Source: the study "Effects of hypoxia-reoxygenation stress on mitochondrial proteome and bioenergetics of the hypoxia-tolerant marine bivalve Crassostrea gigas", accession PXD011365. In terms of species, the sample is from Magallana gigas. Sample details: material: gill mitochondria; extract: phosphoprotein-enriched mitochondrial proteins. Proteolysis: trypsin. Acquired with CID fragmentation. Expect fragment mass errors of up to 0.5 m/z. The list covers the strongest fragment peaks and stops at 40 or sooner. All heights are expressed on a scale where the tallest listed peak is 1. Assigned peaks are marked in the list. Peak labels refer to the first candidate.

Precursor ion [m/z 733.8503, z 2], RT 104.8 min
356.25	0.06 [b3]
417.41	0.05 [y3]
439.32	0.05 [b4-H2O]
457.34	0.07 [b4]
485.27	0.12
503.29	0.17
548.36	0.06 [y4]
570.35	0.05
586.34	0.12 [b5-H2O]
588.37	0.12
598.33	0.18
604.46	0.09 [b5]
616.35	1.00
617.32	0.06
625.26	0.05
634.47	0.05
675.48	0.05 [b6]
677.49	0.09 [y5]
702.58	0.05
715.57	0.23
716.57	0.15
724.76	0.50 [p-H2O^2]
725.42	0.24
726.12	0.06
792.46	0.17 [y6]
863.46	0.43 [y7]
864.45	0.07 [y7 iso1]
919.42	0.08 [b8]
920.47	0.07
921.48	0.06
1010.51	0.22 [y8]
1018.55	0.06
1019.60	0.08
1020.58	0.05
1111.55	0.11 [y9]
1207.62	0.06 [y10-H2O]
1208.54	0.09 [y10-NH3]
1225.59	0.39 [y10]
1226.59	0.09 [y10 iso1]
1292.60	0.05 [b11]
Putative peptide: [+57.0215]-LANTFADEMLER - likely
Observed mass: 1465.686 Da